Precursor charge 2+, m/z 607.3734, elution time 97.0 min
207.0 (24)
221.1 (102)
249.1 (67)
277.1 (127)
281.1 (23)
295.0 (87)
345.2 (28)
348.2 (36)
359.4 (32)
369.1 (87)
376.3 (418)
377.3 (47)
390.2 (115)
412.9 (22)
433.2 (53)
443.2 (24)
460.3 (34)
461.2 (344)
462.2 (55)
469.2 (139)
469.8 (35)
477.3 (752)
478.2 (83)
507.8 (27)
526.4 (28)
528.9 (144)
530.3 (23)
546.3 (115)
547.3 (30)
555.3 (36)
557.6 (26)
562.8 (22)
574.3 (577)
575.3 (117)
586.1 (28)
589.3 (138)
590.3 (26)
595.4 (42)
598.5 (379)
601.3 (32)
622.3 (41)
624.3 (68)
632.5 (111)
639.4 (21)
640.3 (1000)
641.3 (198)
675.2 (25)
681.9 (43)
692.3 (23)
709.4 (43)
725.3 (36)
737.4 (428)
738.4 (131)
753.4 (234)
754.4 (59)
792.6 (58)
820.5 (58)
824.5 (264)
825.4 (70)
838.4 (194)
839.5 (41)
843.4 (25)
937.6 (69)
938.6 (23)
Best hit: YLIALYTK[TMT6plex]
Assignment confidence: secure
Modifications: a TMT 6/10/11-plex tag on K8
Elemental formula: C57[13C]4H97N10[15N]O14
Monoisotopic mass: 1212.7321 Da
Precursor error: +0.1 ppm
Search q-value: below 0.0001
Source protein: Insulin receptor substrate 2 (IRS2, Q9Y4H2)
Taxon: Homo sapiens
Measured neutral mass: 1212.732 Da
Stretches of unproven order: Y1-L2
Identified fragments:
mz,ion
640.3,y3
477.3,y2
574.3,b5
737.4,b6
376.3,y1
598.5,prec-H2O^2
461.2,b4
824.5,y5
753.4,y4
641.3,y3 13C
838.4,b7
469.2,y6^2
738.4,b6 13C
277.1,b2
575.3,b5 13C
390.2,b3
546.3,a5
478.2,y2 13C
825.4,y5 13C
937.6,y6
249.1,a2
754.4,y4 13C
820.5,b7-H2O
462.2,b4 13C
433.2,a4
709.4,a6
622.3,y3-H2O
839.5,b7 13C
443.2,b4-H2O
938.6,y6 13C

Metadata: Taxonomy: Homo sapiens. Live SH-SY5Y cells treated with probe (5 µM) ± competitor (25 µM) 30 min; lysis, CuAAC click to biotin-azide, MeOH/CHCl3 precipitation, reduction/alkylation, streptavidin enrichment, on-bead trypsin digestion, TMT labelling, fractionation; Orbitrap Fusion Lumos. Sample conditions: strain: SH-SY5Y; material: cell lysate; extract: streptavidin enrichment of probe-labelled proteins. Digested with trypsin. Acquisition: CID on Orbitrap Fusion Lumos. Expect fragment mass errors of up to 0.5 m/z.